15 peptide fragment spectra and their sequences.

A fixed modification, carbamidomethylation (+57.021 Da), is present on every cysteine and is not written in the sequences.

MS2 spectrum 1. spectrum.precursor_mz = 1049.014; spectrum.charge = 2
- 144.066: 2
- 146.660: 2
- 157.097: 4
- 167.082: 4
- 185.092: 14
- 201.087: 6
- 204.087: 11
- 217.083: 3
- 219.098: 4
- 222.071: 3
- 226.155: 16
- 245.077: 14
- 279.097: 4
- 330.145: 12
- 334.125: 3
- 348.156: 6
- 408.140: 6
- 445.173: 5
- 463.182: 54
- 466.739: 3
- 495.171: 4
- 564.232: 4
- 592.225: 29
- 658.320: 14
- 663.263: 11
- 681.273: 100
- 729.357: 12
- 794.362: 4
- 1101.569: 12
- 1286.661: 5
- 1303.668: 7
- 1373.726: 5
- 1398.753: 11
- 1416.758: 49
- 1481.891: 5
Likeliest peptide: FPKPPSYNVATTLPSYDEA
Assignment confidence: 90%
Peak annotations: y6+ 681.27; internal PSYD 463.18; b13+ 1416.76; internal PSYDE 592.23; internal PK 226.16; internal PS 185.09; internal DE 245.08; internal PPSYNV 658.32; internal PSY-H2O 330.15; b10+ 1101.57; y6-H2O+ 663.26; b13-H2O+ 1398.75; b12+ 1303.67; internal PSY 348.16; y2-H2O+ 201.09; internal YDE 408.14; internal YD 279.10; internal SYDE 495.17; internal PS-H2O 167.08; y7+ 794.36; internal PS-CO 157.10; y2+ 219.10; y3+ 334.13; internal DE-CO 217.08

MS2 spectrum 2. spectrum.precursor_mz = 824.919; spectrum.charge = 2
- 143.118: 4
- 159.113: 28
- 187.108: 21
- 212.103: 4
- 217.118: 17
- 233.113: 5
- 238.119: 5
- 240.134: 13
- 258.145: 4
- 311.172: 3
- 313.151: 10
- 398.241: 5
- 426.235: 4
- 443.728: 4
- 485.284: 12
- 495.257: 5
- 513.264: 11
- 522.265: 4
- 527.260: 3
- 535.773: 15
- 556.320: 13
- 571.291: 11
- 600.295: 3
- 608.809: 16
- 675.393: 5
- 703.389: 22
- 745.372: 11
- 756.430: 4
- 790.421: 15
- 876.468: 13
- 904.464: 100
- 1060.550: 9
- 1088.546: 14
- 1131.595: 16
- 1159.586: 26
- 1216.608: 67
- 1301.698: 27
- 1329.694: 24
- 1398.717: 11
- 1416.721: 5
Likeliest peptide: RSLQAFSNPSAGISVD
Assignment confidence: 99%
Peak annotations: b8+ 904.46; b12+ 1216.61; internal SV-CO 159.11; a13+ 1301.70; b11+ 1159.59; b13+ 1329.69; b6+ 703.39; internal SV 187.11; a11+ 1131.60; b12++ 608.81; b7+ 790.42; b10-H2O++ 535.77; b10+ 1088.55; internal GIS-H2O 240.13; a8+ 876.47; b5+ 556.32; b4+ 485.28; b11-H2O++ 571.29; b14-H2O+ 1398.72; y8+ 745.37; internal PSAGIS 513.26; internal PSAG 313.15; a10+ 1060.55; b14+ 1416.72; y2+ 233.11; a6+ 675.39; internal NP 212.10; internal PSAGI 426.24; internal GIS 258.15; b8-H2O++ 443.73; b12-NH3++ 600.30

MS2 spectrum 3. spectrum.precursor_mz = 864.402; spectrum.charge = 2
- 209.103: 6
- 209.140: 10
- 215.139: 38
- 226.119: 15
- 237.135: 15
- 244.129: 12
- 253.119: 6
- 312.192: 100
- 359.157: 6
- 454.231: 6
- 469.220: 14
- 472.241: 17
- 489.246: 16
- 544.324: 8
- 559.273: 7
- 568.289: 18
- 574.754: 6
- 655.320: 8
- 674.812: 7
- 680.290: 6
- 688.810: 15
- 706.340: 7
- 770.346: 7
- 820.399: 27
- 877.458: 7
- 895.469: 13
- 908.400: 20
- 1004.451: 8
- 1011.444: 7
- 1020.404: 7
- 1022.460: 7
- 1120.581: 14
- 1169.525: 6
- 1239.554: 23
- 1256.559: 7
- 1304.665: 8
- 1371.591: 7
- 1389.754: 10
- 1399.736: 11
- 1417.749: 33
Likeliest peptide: LDKDSFSDPYAHVSF
Assignment confidence: 99%
Peak annotations: y7+ 820.40; b11+ 1239.55; b8+ 908.40; internal PYAHV 568.29; b4+ 472.24; y4+ 489.25; b12++ 688.81; internal PYAH 469.22; internal PYAHVS 655.32; y9-H2O+ 1004.45; y12+ 1371.59; y11+ 1256.56; b5+ 559.27; y9+ 1022.46; b6+ 706.34; b12-NH3++ 680.29; b4-H2O+ 454.23; y2+ 253.12; y10+ 1169.53; internal DKD 359.16

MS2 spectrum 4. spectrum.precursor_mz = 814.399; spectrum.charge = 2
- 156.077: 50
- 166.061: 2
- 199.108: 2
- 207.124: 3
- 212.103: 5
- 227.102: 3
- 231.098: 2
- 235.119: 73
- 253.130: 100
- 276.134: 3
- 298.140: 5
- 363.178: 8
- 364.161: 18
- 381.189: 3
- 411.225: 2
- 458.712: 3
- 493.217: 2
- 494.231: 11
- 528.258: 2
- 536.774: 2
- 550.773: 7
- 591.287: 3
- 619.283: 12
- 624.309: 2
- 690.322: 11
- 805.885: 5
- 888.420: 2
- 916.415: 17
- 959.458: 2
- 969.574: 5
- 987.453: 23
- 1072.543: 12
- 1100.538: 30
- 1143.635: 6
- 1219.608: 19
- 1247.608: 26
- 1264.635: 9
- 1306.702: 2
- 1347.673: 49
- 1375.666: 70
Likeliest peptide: GERFEAPEALFQPH
Assignment confidence: 99%
Peak annotations: y2+ 253.13; y2-H2O+ 235.12; b12+ 1375.67; y1+ 156.08; a12+ 1347.67; b10+ 1100.54; b11+ 1247.61; b9+ 987.45; a11+ 1219.61; y3-NH3+ 364.16; b8+ 916.42; a10+ 1072.54; b5+ 619.28; b6+ 690.32; b9++ 494.23; y3-H2O+ 363.18; b10++ 550.77; internal EAP 298.14; parent-NH3++ 805.89; internal FQ 276.13; y3+ 381.19; b8++ 458.71; a5+ 591.29; internal PE 227.10; a9+ 959.46; b11++ 624.31; a8+ 888.42; internal PEAL 411.23; y4+ 528.26; internal PE-CO 199.11

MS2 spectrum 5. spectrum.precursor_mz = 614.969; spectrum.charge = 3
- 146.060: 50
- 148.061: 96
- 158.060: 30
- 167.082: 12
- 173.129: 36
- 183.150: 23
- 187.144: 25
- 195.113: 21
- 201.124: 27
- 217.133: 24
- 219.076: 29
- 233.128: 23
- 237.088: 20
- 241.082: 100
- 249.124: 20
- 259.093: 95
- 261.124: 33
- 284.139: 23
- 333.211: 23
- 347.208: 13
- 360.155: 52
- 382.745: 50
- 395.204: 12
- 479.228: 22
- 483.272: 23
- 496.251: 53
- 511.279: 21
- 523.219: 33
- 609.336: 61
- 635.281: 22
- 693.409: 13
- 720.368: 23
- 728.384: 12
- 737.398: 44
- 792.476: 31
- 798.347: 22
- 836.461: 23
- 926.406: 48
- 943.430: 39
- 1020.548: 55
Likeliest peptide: YPFDFQGAKIITGQEE
Assignment confidence: 90%
Peak annotations: y1+ 148.06; y2-H2O+ 259.09; internal PFD 360.16; b8+ 926.41; b2+ 261.12; b4+ 523.22; a2+ 233.13; b6+ 798.35; internal PFDFQ 635.28

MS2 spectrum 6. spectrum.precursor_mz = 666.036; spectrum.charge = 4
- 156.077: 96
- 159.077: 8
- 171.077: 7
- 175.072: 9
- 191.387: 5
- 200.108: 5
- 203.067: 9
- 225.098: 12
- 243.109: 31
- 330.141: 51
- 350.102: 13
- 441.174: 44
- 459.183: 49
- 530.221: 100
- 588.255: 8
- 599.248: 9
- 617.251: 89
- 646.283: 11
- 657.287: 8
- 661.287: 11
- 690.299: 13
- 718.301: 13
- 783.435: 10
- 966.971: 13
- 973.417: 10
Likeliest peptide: DSM(+15.99)KNEKDDLYKDSSGNTSAESSH
Assignment confidence: 90%
Peak annotations: y5+ 530.22; y1+ 156.08; y6+ 617.25; y3+ 330.14; y4+ 459.18; y4-H2O+ 441.17; y2+ 243.11; y7+ 718.30; b3+ 350.10; y2-H2O+ 225.10; b2+ 203.07; y6-H2O+ 599.25; a2+ 175.07; b6-CH4SO+ 657.29; internal SA 159.08

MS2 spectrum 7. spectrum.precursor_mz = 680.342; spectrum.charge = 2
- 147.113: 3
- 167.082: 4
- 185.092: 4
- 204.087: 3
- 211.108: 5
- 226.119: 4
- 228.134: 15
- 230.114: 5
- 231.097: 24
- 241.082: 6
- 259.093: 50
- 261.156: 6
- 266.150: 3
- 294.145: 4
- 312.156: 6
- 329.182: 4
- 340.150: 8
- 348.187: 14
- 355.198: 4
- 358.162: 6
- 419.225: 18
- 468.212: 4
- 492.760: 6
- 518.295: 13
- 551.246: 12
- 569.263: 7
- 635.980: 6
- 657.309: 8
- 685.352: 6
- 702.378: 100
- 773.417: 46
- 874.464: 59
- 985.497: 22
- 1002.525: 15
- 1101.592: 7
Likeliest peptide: EEVQTAPSVASNK
Assignment confidence: 99%
Peak annotations: y7+ 702.38; y9+ 874.46; b2+ 259.09; y8+ 773.42; a2+ 231.10; y10-NH3+ 985.50; y4+ 419.23; y10+ 1002.53; internal VQ 228.13; y3+ 348.19; y5+ 518.30; b3-H2O+ 340.15; b5-H2O+ 569.26; y11+ 1101.59; y7-NH3+ 685.35; y10-H2O++ 492.76; y2+ 261.16; b3+ 358.16; b2-H2O+ 241.08; internal QT 230.11; internal APSV 355.20; b4-H2O+ 468.21; internal VQT 329.18; internal PS 185.09; internal PS-H2O 167.08; y1+ 147.11

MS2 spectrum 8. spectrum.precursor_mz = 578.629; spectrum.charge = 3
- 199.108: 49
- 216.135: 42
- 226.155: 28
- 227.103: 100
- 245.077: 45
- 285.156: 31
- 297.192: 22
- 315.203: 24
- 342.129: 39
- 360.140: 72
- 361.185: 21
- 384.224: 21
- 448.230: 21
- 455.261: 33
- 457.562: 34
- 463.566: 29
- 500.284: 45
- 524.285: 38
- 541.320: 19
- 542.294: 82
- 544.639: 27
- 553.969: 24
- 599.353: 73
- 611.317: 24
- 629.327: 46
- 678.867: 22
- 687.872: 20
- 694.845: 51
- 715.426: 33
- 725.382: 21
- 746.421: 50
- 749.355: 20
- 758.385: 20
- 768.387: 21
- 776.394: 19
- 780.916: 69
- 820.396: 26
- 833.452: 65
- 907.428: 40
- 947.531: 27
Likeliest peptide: SKVNAVFSPKAASSPED
Assignment confidence: 90%
Peak annotations: internal PKAASS 542.29; b6+ 599.35; y3+ 360.14; b8+ 833.45; b7+ 746.42; b2-NH3+ 199.11; b5+ 500.28; y2-H2O+ 245.08; b2+ 216.14; y3-H2O+ 342.13; internal PKAAS 455.26; internal VNA 285.16; b3+ 315.20; b3-H2O+ 297.19; b14-H2O++ 678.87; internal VNAV 384.22; b14++ 687.87

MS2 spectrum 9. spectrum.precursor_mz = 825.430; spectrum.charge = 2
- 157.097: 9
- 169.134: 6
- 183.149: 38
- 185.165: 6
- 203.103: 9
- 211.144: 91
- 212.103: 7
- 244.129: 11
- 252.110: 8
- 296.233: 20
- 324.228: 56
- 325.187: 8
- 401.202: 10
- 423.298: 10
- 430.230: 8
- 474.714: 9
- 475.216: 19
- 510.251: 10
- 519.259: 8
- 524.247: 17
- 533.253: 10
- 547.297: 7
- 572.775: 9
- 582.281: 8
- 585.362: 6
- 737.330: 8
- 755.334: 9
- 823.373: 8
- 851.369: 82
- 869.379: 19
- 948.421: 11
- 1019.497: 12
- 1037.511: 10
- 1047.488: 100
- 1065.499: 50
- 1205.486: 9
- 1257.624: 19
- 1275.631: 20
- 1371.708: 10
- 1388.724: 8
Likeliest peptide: EPYEVHNPVPLIVGS
Assignment confidence: 90%
Peak annotations: b9-H2O+ 1047.49; internal PL 211.14; b7-H2O+ 851.37; internal PLI 324.23; b9+ 1065.50; internal PL-CO 183.15; b11+ 1275.63; b7+ 869.38; b11-H2O+ 1257.62; b9-H2O++ 524.25; b8-H2O+ 948.42; y3-H2O+ 244.13; internal VPLI 423.30; b9++ 533.25; a9+ 1037.51; b10-H2O++ 572.78; b6+ 755.33; b8-H2O++ 474.71; internal VG 157.10; b12+ 1388.72; b6-H2O+ 737.33; internal HN 252.11; internal NP 212.10; y6+ 585.36

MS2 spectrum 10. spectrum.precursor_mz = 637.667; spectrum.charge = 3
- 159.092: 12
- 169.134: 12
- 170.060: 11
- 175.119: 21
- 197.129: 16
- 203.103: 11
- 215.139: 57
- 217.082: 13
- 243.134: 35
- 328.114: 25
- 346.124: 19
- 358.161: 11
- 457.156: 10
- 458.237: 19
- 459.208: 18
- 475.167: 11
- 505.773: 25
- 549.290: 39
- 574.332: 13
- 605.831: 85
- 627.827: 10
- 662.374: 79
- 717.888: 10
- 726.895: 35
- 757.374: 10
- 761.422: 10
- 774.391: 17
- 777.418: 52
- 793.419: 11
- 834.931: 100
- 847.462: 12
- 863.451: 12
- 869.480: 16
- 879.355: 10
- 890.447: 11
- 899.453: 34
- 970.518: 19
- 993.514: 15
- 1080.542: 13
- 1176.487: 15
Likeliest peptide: IEDTEIISPVAERPGER
Assignment confidence: 99%
Peak annotations: y15++ 834.93; y11++ 605.83; y12++ 662.37; a2+ 215.14; y14++ 777.42; y10++ 549.29; y13++ 726.90; b2+ 243.13; y16++ 899.45; y9++ 505.77; internal EDT-H2O 328.11; y1+ 175.12; y4+ 458.24; internal EDT 346.12; b4+ 459.21; internal PV 197.13; y9-NH3+ 993.51; internal DT 217.08; y10-NH3+ 1080.54; internal PV-CO 169.13; b3+ 358.16; y16-H2O++ 890.45; internal EDTE 475.17; y13-H2O++ 717.89

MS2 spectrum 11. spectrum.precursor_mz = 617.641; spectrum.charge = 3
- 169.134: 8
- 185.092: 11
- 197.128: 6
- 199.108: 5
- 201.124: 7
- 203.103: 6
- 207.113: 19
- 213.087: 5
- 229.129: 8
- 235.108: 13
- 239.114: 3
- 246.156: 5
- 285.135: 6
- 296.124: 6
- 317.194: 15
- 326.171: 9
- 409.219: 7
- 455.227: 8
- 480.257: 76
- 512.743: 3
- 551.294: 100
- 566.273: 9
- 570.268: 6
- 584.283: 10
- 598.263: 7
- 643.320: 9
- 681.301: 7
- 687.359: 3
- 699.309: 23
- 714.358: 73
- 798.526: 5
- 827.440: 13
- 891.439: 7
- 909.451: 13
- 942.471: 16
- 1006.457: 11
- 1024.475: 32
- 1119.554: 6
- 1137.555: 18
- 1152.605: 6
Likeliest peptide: DPTFHTPLDLYAYARA
Assignment confidence: 99%
Peak annotations: y5+ 551.29; y4+ 480.26; y6+ 714.36; b9+ 1024.48; b6+ 699.31; internal YA-CO 207.11; b10+ 1137.56; y8+ 942.47; y3+ 317.19; internal YA 235.11; y7+ 827.44; b8+ 909.45; b9-H2O+ 1006.46; a2+ 185.09; internal PTFHT 584.28; internal PLD 326.17; b8++ 455.23; y2-NH3+ 229.13; b8-H2O+ 891.44; b5+ 598.26; b6-H2O+ 681.30; y10+ 1152.61; internal FH 285.14; a5+ 570.27; b3-H2O+ 296.12; b10-H2O+ 1119.55; internal PT 199.11; b2+ 213.09; y2+ 246.16; b9++ 512.74; internal HT 239.11

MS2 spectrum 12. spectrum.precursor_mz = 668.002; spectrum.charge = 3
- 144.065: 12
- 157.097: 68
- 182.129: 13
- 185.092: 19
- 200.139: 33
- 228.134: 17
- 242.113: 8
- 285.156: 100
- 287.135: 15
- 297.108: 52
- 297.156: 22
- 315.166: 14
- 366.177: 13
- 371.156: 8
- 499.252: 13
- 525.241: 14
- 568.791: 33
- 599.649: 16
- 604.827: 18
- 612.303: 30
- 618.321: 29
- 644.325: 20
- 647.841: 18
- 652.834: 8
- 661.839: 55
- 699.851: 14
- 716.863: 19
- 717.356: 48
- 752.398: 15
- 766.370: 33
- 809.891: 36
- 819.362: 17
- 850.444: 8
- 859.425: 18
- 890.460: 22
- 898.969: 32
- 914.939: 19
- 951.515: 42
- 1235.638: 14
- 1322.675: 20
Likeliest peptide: GVQVSPSGEKITHTGQVYD
Assignment confidence: 90%
Peak annotations: b3+ 285.16; b2+ 157.10; y2+ 297.11; y15++ 809.89; y14++ 766.37; internal QVS-H2O 297.16; y17-NH3++ 914.94; y16++ 859.43; y7+ 819.36; internal TGQ 287.14; internal QVS 315.17; internal PSGEK 499.25; internal PSG 242.11; internal PSGE 371.16

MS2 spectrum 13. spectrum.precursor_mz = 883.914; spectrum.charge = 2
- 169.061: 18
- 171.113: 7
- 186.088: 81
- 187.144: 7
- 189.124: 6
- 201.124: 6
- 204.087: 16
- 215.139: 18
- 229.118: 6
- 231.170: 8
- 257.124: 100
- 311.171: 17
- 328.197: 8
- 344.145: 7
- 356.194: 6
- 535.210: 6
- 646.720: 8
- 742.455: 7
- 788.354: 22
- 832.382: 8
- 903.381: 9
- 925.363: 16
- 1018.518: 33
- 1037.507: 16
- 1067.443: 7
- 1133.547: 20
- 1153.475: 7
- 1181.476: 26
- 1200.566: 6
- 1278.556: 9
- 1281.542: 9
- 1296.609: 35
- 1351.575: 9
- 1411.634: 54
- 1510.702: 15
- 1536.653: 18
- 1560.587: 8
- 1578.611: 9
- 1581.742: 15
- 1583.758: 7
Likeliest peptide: GQAVDYDGSRTQEEIV
Assignment confidence: 99%
Peak annotations: b3+ 257.12; b2+ 186.09; y12+ 1411.63; y11+ 1296.61; y9+ 1018.52; y10+ 1133.55; b14+ 1536.65; b2-NH3+ 169.06; y13+ 1510.70; y14+ 1581.74; a4+ 328.20; y2+ 231.17; internal AV 171.11; b4+ 356.19

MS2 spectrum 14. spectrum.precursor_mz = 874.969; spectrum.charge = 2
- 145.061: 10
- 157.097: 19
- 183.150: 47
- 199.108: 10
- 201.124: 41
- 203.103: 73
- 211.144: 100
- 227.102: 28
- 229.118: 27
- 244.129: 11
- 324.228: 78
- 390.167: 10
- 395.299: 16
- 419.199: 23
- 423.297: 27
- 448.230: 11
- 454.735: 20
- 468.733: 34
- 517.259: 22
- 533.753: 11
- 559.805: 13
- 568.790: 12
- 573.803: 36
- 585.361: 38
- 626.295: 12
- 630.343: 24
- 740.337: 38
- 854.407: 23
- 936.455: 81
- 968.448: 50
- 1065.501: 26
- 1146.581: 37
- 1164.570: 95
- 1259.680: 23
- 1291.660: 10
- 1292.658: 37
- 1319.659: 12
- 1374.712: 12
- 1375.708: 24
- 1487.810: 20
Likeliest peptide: VEPYEVHNPVPLIVGS
Assignment confidence: 90%
Peak annotations: b10+ 1164.57; internal PLI 324.23; b8+ 968.45; a2+ 201.12; y6+ 585.36; internal PYEVHN 740.34; internal VPLI 423.30; b2+ 229.12; b9+ 1065.50; b7+ 854.41; internal PYEVH 626.30; b12+ 1374.71; internal VHNP 448.23; y3-H2O+ 244.13; internal EPY 390.17; y2-H2O+ 145.06

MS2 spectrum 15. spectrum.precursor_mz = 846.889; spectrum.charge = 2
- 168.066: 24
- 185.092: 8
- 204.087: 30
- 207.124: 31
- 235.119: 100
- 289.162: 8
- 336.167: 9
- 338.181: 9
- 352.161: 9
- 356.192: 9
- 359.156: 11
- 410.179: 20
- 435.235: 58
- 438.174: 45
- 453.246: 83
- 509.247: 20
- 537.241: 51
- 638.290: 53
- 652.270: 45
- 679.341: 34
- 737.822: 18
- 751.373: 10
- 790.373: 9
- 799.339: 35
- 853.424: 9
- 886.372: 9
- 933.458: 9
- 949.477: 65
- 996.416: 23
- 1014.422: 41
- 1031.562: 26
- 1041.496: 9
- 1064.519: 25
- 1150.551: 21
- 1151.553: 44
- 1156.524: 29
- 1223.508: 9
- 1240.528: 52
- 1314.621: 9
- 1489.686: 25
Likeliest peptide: GQDHVDFSQPEPHTV
Assignment confidence: 99%
Peak annotations: internal PH 235.12; y4+ 453.25; y4-H2O+ 435.24; b11+ 1240.53; b5+ 537.24; b6+ 652.27; b4+ 438.17; b9+ 1014.42; b7+ 799.34; y6+ 679.34; internal PH-CO 207.12; y10+ 1156.52; y13-H2O+ 1489.69; b9-H2O+ 996.42; a4+ 410.18; a5+ 509.25; b13++ 737.82; internal DHV 352.16; y3+ 356.19; y3-H2O+ 338.18; y7-NH3+ 790.37; b11-NH3+ 1223.51; b8+ 886.37; internal PHT 336.17; y9+ 1041.50

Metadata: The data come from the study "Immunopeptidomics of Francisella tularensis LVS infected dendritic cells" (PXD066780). MHC-II (I-Ab) complexes were immunoprecipitated with Y-3P antibody, acid-eluted and cleaned by SCX and C18 solid-phase extraction. Bacterial pellets were lysed in SDC and digested with Lys-C/trypsin. Nano-LC C18 reversed phase with positive-mode HCD DDA on a Q Exactive. Keep in mind that nobody digested this sample with a protease before measuring it. The measurements were made on Q Exactive.